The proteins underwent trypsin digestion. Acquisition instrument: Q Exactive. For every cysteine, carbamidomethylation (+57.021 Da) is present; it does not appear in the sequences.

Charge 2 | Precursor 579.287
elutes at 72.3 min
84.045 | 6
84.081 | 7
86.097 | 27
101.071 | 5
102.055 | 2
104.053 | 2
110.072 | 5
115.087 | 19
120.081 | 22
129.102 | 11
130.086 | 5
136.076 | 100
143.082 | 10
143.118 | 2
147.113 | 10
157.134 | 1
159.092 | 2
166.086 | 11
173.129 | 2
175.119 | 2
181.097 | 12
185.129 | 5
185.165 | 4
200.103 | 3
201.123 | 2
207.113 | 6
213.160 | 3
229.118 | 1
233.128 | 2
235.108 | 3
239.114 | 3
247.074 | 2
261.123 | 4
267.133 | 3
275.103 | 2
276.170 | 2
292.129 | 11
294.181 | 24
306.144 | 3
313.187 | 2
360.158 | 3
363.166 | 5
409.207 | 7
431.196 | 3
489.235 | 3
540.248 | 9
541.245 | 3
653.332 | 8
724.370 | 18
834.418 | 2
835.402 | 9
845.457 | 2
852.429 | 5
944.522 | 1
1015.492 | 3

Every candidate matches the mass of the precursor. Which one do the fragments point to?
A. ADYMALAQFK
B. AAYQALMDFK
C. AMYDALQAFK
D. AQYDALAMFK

Choice B (AAYQALMDFK).

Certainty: confident
Peaks accounted for: Q-NH3 immonium 84.045; K-NH3 immonium 84.081; L/I immonium 86.097; Q immonium 101.071; M immonium 104.053; a2 115.087; F immonium 120.081; y1-H2O 129.102; y1-NH3 130.086; Y immonium 136.076; b2 143.082; y1 147.113; internal-AL-CO 157.134; internal-AL 185.129; internal-QA 200.103; internal-AY-CO 207.113; internal-AY 235.108; internal-MD 247.074; y2-H2O 276.170; internal-YQ 292.129; y2 294.181; b3 306.144; internal-QAL 313.187; internal-LMD 360.158; internal-AYQ 363.166; y3 409.207; internal-ALMD 431.196; y4 540.248; y5 653.332; y6 724.370; y7-H2O 834.418; y7-NH3 835.402; y7 852.429; y8 1015.492